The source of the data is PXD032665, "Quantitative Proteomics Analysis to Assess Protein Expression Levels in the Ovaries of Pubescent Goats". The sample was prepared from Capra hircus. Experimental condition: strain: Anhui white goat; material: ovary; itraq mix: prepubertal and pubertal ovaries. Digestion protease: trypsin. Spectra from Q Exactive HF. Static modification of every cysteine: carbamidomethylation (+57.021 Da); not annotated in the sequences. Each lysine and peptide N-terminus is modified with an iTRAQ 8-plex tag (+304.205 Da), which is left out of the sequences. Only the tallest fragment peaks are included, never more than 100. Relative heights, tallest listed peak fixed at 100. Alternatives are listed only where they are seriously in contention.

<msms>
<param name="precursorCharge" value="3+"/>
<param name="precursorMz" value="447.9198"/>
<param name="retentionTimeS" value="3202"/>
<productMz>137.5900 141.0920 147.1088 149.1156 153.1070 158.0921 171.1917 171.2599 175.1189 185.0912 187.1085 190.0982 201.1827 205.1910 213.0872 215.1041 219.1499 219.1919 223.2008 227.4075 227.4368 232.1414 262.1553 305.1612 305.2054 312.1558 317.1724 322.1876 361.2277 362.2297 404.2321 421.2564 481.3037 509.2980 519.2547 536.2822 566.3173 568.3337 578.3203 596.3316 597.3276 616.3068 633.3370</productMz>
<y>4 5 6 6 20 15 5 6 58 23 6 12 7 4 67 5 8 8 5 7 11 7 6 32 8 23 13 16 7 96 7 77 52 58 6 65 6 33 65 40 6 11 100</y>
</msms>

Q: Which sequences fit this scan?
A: GFSIPDVFR
Confidence: confident
Also possible: -

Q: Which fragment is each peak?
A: 158.0921 is y1-NH3; 175.1189 is y1; 185.0912 is int PD-CO; 187.1085 is int DV-CO; 213.0872 is int PD; 215.1041 is int DV; 305.1612 is y2-NH3; 312.1558 is int PDV; 317.1724 is y5²⁺; 322.1876 is y2; 362.2297 is b1; 404.2321 is y3-NH3; 421.2564 is y3; 481.3037 is a2; 509.2980 is b2; 519.2547 is y4-NH3; 536.2822 is y4; 568.3337 is a3; 578.3203 is b3-H2O; 596.3316 is b3; 616.3068 is y5-NH3; 633.3370 is y5

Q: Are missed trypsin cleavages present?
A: Zero missed sites.

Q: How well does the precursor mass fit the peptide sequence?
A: Compared with the calculated m/z (447.9205), the error amounts to -1.5 ppm.

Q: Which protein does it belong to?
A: Chloride intracellular channel protein (CLIC1, G1DFQ5), residues 196 to 204 (not unique: other genes encoding it, 1).

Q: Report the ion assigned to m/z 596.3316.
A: The ion at m/z 596.3316 is b3, corresponding to the first 3 residues (GFS), charge 1+.